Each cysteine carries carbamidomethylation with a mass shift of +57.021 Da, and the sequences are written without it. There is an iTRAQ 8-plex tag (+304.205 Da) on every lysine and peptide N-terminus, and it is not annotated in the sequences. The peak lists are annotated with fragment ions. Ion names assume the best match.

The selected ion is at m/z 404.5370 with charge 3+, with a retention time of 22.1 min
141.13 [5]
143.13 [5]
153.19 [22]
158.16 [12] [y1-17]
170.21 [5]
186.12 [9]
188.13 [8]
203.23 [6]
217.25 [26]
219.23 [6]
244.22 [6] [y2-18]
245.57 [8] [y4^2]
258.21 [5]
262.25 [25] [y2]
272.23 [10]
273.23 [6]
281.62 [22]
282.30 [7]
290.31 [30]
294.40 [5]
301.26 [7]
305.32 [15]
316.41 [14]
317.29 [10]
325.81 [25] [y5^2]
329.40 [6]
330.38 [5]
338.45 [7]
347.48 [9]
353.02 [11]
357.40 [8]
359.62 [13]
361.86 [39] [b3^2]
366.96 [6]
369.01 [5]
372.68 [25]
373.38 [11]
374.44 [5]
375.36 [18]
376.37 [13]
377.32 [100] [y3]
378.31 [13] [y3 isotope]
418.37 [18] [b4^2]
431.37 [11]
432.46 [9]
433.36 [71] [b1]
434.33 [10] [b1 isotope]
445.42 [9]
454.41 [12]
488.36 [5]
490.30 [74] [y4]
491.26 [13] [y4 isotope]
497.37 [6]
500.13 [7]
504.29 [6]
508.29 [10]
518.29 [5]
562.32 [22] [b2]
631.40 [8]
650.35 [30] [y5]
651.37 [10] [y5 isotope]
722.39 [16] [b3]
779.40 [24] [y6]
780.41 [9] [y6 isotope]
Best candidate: QECLDSR
Estimated confidence: 95%
Alternatives: none close
Monoisotopic mass: 1210.5919 Da
Matched intensity: 54%
Cleavages seen: 5 of 6
Protein match: Proteasome subunit alpha type-1 (Psma1, P18420)
Location: 90-96

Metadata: Sample species: Rattus rattus. The sample: material: INS-1E insulinoma cells; strain: INS-1E. Enzyme: trypsin. For these measurements the instrument was LTQ Orbitrap Velos and fragmentation was done by CID. Fragments were measured at unit resolution, so match them within 0.5 m/z.